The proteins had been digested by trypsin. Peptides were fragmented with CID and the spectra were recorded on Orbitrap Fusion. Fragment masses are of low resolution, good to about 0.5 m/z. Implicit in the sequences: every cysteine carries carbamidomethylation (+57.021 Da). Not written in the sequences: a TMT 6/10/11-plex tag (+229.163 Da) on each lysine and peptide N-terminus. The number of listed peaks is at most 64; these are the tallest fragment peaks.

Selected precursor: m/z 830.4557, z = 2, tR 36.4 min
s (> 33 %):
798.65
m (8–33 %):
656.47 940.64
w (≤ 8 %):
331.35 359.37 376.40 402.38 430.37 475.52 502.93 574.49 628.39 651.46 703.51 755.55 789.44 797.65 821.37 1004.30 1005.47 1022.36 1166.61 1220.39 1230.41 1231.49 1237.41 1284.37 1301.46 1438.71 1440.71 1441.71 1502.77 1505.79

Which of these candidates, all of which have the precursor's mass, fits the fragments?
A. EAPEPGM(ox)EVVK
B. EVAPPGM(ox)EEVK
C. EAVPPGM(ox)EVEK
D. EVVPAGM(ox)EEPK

It is A, EAPEPGM(ox)EVVK.

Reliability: secure
Fragment matches: {"656.47": "b4", "940.64": "b7-17", "430.37": "b2", "376.40": "y1", "821.37": "precursor-18^2+", "475.52": "y2", "574.49": "y3", "703.51": "y4"}